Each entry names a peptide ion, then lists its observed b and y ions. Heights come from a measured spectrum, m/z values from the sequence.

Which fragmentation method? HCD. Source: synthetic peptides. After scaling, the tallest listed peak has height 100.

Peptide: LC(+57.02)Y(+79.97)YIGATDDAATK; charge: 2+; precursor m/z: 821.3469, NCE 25
m=147.113 i=5 [y1]
m=274.122 i=19 [b2]
m=390.235 i=12 [y4]
m=517.152 i=31 [b3]
m=620.289 i=3 [y6]
m=680.215 i=44 [b4]
m=721.336 i=17 [y7]
m=764.805 i=17 [y13^2+]
m=792.373 i=16 [y8]
m=793.299 i=22 [b5]
m=849.395 i=100 [y9]
m=921.358 i=4 [b7]
m=962.479 i=28 [y10]
m=1125.542 i=22 [y11]
m=1368.572 i=27 [y12]

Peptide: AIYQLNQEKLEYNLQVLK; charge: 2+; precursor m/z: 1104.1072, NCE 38
m=147.113 i=96 [y1]
m=185.128 i=100 [b2]
m=260.197 i=85 [y2]
m=348.192 i=73 [b3]
m=359.265 i=46 [y3]
m=476.250 i=53 [b4]
m=487.324 i=26 [y4]
m=589.334 i=27 [b5]
m=600.408 i=14 [y5]
m=714.451 i=13 [y6]
m=831.436 i=19 [b7]
m=877.514 i=29 [y7]
m=1006.557 i=25 [y8]
m=1119.641 i=23 [y9]
m=1330.700 i=19 [b11]
m=1618.880 i=12 [y13]

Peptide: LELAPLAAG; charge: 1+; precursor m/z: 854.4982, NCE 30
m=218.114 i=9 [y3]
m=243.134 i=36 [b2]
m=331.198 i=4 [y4]
m=356.218 i=32 [b3]
m=427.255 i=15 [b4]
m=428.250 i=100 [y5]
m=499.287 i=7 [y6]
m=524.308 i=18 [b5]
m=637.392 i=11 [b6]
m=708.429 i=11 [b7]
m=779.466 i=9 [b8]

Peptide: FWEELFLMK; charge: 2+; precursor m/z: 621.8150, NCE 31
m=147.113 i=8 [y1]
m=278.153 i=16 [y2]
m=334.155 i=32 [b2]
m=391.237 i=17 [y3]
m=463.198 i=4 [b3]
m=538.306 i=16 [y4]
m=548.281 i=3 [y8^2+]
m=592.240 i=2 [b4]
m=651.390 i=14 [y5]
m=705.324 i=4 [b5]
m=780.432 i=25 [y6]
m=909.475 i=100 [y7]
m=1095.554 i=19 [y8]

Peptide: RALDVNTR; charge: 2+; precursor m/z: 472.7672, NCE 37
m=175.119 i=54 [y1]
m=228.146 i=4 [b2]
m=276.167 i=6 [y2]
m=341.230 i=10 [b3]
m=390.210 i=5 [y3]
m=456.257 i=100 [b4]
m=489.278 i=81 [y4]
m=555.325 i=32 [b5]
m=604.305 i=16 [y5]
m=669.368 i=31 [b6]
m=717.389 i=23 [y6]
m=770.416 i=9 [b7]
m=788.426 i=40 [y7]

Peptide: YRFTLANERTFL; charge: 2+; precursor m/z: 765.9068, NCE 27
m=132.102 i=4 [y1]
m=279.170 i=26 [y2]
m=320.172 i=61 [b2]
m=380.218 i=6 [y3]
m=467.240 i=12 [b3]
m=536.319 i=66 [y4]
m=568.288 i=18 [b4]
m=576.301 i=98 [b9^2+]
m=626.825 i=39 [b10^2+]
m=665.362 i=14 [y5]
m=681.372 i=16 [b5]
m=684.375 i=18 [y11^2+]
m=700.359 i=54 [b11^2+]
m=752.409 i=20 [b6]
m=779.405 i=30 [y6]
m=850.442 i=54 [y7]
m=866.452 i=18 [b7]
m=963.526 i=29 [y8]
m=995.495 i=56 [b8]
m=1064.573 i=30 [y9]
m=1211.642 i=100 [y10]

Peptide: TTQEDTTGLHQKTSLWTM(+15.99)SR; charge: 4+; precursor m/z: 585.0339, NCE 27
m=203.103 i=71 [b2]
m=348.660 i=7 [y5^2+]
m=409.186 i=7 [y3]
m=464.235 i=14 [y11^3+]
m=499.242 i=21 [y8^2+]
m=510.234 i=36 [y4]
m=520.937 i=7 [y13^3+]
m=563.290 i=21 [y9^2+]
m=588.302 i=21 [y15^3+]
m=626.644 i=36 [y16^3+]
m=627.319 i=29 [y10^2+]
m=669.658 i=64 [y17^3+]
m=695.848 i=36 [y11^2+]
m=696.313 i=50 [y5]
m=712.344 i=100 [y18^3+]
m=746.027 i=14 [y19^3+]
m=764.866 i=7 [b14^2+]
m=780.901 i=21 [y13^2+]
m=809.397 i=14 [y6]
m=821.408 i=7 [b15^2+]
m=831.425 i=14 [y14^2+]
m=881.949 i=14 [y15^2+]
m=896.429 i=14 [y7]
m=939.462 i=29 [y16^2+]
m=997.477 i=21 [y8]
m=1003.984 i=14 [y17^2+]